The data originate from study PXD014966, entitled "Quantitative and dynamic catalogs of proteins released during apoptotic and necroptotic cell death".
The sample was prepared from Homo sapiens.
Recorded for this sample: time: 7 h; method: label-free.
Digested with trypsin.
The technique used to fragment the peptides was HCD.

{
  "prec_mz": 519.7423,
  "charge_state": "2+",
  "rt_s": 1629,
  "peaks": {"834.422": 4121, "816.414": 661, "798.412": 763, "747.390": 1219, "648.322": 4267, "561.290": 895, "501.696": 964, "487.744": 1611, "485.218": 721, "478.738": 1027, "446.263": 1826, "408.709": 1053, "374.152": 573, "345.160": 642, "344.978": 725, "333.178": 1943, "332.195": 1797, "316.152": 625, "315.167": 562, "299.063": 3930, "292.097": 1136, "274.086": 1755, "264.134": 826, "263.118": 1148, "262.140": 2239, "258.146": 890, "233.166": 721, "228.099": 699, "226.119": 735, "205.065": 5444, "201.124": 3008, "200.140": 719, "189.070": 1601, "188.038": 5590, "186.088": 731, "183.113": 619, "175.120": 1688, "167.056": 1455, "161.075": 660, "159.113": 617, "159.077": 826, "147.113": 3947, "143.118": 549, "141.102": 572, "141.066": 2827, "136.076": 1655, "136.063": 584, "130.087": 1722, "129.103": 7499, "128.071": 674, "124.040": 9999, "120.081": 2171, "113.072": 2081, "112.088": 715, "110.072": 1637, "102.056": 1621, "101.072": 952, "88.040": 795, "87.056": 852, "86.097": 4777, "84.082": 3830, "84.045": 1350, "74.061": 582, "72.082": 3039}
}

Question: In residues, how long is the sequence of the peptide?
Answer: 10 residues in total.

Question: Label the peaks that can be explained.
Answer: y1 +K at 147.113, y2 +D at 262.140, y3 +A at 333.178, y4 +L at 446.263, y5 +D at 561.290, y6 +S at 648.322, y7 +V at 747.390, y8 +S at 834.422, b2 +GM[Oxidation] at 205.065, b3 +S at 292.097, y1-H2O at 129.103, y1-NH3 at 130.087, y3-H2O at 315.167, y3-NH3 at 316.152, y8-H2O at 816.414, y8-H2O++ at 408.709, b2-CH4SO at 141.066, b3-CH4SO at 228.099, b3-H2O at 274.086, precursor-CH4SO++ at 487.744, V immonium at 72.082, K-NH3 immonium at 84.082, L/I immonium at 86.097, D immonium at 88.040

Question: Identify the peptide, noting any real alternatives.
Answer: GM[Oxidation]SVSDLADK, almost certain

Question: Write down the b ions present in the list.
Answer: b2 and b3.

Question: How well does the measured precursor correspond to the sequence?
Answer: By calculation the m/z is 519.7422, which means an error of +0.1 ppm.

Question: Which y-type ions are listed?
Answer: y1, y2, y3, y4, y5, y6, y7 and y8.

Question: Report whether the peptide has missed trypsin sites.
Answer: No.